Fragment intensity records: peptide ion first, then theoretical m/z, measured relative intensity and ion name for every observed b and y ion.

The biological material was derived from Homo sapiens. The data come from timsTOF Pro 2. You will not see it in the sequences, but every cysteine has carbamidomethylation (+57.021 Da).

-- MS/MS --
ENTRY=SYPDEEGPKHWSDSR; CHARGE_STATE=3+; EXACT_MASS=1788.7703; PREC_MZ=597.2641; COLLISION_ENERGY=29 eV
'251.103': 25 b(2)
'262.151': 100 y(2)
'394.178': 22 y(6)++
'458.225': 40 y(7)++
'464.210': 37 y(4)
'506.752': 10 y(8)++
'535.262': 72 y(9)++
'599.784': 43 y(10)++
'650.289': 20 y(5)
'664.305': 58 y(11)++
'721.818': 33 y(12)++
'770.345': 33 y(13)++
'787.348': 41 y(6)
'1012.496': 11 y(8)
'1069.517': 33 y(9)

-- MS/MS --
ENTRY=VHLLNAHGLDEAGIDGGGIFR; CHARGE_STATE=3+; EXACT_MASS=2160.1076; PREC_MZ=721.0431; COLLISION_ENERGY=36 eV
'237.135': 42 b(2)
'350.219': 78 b(3)
'421.735': 54 b(8)++
'435.271': 23 y(3)
'463.303': 51 b(4)
'478.277': 41 b(9)++
'492.293': 38 y(4)
'535.791': 34 b(10)++
'549.314': 94 y(5)
'577.346': 11 b(5)
'600.312': 91 b(11)++
'606.336': 93 y(6)
'635.831': 100 b(12)++
'648.383': 25 b(6)
'660.333': 63 y(13)++
'664.341': 93 b(13)++
'720.883': 12 b(14)++
'721.363': 71 y(7)
'757.373': 62 y(15)++
'785.442': 55 b(7)
'792.892': 69 y(16)++
'834.447': 65 y(8)
'891.468': 57 y(9)
'906.455': 52 y(18)++
'962.505': 11 y(10)
'962.997': 57 y(19)++
'1031.527': 45 y(20)++
'1070.574': 22 b(10)
'1091.548': 25 y(11)
'1199.617': 46 b(11)
'1206.575': 32 y(12)
'1270.654': 11 b(12)
'1319.659': 59 y(13)
'1376.680': 81 y(14)

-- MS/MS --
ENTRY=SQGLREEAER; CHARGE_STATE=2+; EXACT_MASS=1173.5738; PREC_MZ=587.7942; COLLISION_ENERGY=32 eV
'273.119': 92 b(3)
'375.199': 64 y(3)
'504.241': 58 y(4)
'542.305': 31 b(5)
'633.284': 44 y(5)
'671.347': 83 b(6)
'800.390': 100 b(7)
'1000.469': 22 b(9)

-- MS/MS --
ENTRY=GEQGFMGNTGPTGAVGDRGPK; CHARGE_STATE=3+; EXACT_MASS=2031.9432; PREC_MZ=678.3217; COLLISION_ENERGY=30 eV
'301.187': 43 y(3)
'315.130': 37 b(3)
'364.706': 24 y(7)++
'372.151': 25 b(4)
'428.735': 76 y(9)++
'457.288': 63 y(4)
'519.220': 49 b(5)
'527.786': 11 y(11)++
'556.296': 77 y(12)++
'606.820': 54 y(13)++
'629.337': 52 y(6)
'663.842': 11 y(14)++
'692.352': 100 y(15)++
'728.405': 51 y(7)
'757.873': 90 y(16)++
'799.442': 54 y(8)
'831.407': 53 y(17)++
'856.464': 11 y(9)
'859.918': 59 y(18)++
'923.947': 36 y(19)++
'1054.564': 46 y(11)
'1111.585': 28 y(12)
'1383.698': 54 y(15)

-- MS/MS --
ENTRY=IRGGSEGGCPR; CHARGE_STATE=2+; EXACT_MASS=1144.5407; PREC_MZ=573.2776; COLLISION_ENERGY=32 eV
'272.172': 64 y(2)
'471.267': 100 b(5)
'489.224': 15 y(4)
'546.245': 72 y(5)
'600.310': 83 b(6)
'675.288': 67 y(6)
'714.353': 46 b(8)
'762.320': 14 y(7)
'874.384': 70 b(9)
'876.363': 72 y(9)

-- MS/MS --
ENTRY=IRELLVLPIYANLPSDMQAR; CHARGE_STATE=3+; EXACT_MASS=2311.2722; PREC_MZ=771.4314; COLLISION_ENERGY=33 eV
'402.687': 100 y(7)++
'459.229': 52 y(8)++
'505.255': 11 y(4)
'512.319': 30 b(4)
'605.882': 52 b(10)++
'641.400': 73 b(11)++
'707.314': 31 y(6)
'724.472': 48 b(6)
'754.964': 42 b(13)++
'804.367': 73 y(7)
'837.556': 82 b(7)
'917.451': 22 y(8)
'1031.494': 26 y(9)
'1047.693': 26 b(9)
'1102.531': 10 y(10)
'1210.756': 71 b(10)
'1265.594': 29 y(11)
'1395.836': 37 b(12)
'1475.731': 10 y(13)
'1508.920': 22 b(13)

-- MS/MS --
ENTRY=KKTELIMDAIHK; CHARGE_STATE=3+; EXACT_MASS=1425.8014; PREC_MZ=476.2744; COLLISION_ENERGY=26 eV
'284.172': 30 y(2)
'357.684': 100 y(6)++
'358.245': 26 b(3)
'397.256': 85 y(3)
'468.293': 79 y(4)
'487.287': 27 b(4)
'583.320': 57 y(5)
'600.372': 79 b(5)
'714.360': 79 y(6)
'1069.571': 59 y(9)
'1143.644': 72 b(10)

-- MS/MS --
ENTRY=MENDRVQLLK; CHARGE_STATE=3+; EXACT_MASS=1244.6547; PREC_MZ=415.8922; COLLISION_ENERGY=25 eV
'260.197': 100 y(2)
'261.090': 78 b(2)
'373.281': 11 y(3)
'378.758': 81 y(6)++
'490.160': 21 b(4)
'493.293': 57 y(8)++
'557.814': 57 y(9)++
'871.536': 24 y(7)

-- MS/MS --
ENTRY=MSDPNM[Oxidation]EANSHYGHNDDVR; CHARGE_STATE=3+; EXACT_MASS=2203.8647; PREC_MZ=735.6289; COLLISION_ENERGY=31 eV
'274.187': 16 y(2)
'334.107': 100 b(3)
'389.214': 16 y(3)
'431.159': 68 b(4)
'697.261': 16 b(12)++
'755.343': 55 y(6)
'757.324': 60 y(13)++
'887.864': 56 y(15)++
'936.390': 35 y(16)++
'966.350': 66 b(17)++
'993.903': 39 y(17)++
'1037.419': 18 y(18)++

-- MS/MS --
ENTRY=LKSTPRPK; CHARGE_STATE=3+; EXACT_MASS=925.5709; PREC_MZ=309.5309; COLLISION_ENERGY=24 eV
'244.166': 36 y(2)
'400.267': 44 y(3)
'497.319': 100 y(4)
'598.367': 49 y(5)
'685.399': 89 y(6)

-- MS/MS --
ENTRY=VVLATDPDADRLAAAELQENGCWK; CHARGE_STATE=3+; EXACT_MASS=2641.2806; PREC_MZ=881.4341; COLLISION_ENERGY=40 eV
'199.144': 69 b(2)
'312.228': 67 b(3)
'333.192': 31 y(2)
'383.265': 68 b(4)
'484.313': 60 b(5)
'493.223': 25 y(3)
'550.244': 65 y(4)
'599.340': 57 b(6)
'664.287': 12 y(5)
'740.394': 82 b(15)++
'793.330': 46 y(6)
'823.409': 61 y(14)++
'861.457': 64 b(17)++
'882.457': 92 b(9)
'916.441': 75 y(16)++
'921.388': 27 y(7)
'973.955': 43 y(17)++
'1022.481': 100 y(18)++
'1034.472': 14 y(8)
'1079.995': 64 y(19)++
'1130.519': 63 y(20)++
'1155.555': 26 b(22)++
'1163.515': 12 y(9)
'1166.037': 38 y(21)++
'1222.579': 93 y(22)++
'1305.589': 57 y(11)
'1608.823': 27 b(16)

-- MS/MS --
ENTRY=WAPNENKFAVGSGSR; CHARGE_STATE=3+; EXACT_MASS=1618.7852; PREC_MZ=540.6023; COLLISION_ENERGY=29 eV
'258.124': 29 b(2)
'319.172': 20 y(3)
'406.204': 19 y(4)
'463.226': 100 y(5)
'511.773': 38 y(10)++
'562.294': 35 y(6)
'576.294': 22 y(11)++
'633.315': 26 y(12)++
'633.331': 75 y(7)
'681.842': 54 y(13)++
'712.305': 39 b(6)
'717.360': 20 y(14)++
'780.400': 32 y(8)
'908.495': 10 y(9)
'1022.538': 11 y(10)
'1151.580': 17 y(11)
'1265.623': 4 y(12)

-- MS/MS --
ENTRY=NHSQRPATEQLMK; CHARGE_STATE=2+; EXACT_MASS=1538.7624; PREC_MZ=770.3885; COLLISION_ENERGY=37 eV
'278.153': 91 y(2)
'339.141': 41 b(3)
'391.237': 54 y(3)
'623.301': 48 b(5)
'917.476': 85 y(8)
'1021.481': 91 b(9)
'1073.577': 22 y(9)
'1149.540': 100 b(10)
'1201.636': 19 y(10)
'1262.624': 39 b(11)
'1288.668': 22 y(11)
'1393.664': 94 b(12)

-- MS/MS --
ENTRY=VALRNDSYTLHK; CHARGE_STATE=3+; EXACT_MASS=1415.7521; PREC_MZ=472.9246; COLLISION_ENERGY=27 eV
'284.172': 70 y(2)
'397.256': 74 y(3)
'460.235': 33 b(8)++
'498.303': 85 y(4)
'554.341': 24 b(5)
'567.289': 34 y(9)++
'623.831': 100 y(10)++
'659.349': 92 y(11)++
'661.367': 62 y(5)
'669.368': 50 b(6)
'748.399': 46 y(6)
'756.400': 67 b(7)
'863.426': 35 y(7)
'977.469': 32 y(8)
'1020.511': 56 b(9)
'1133.570': 31 y(9)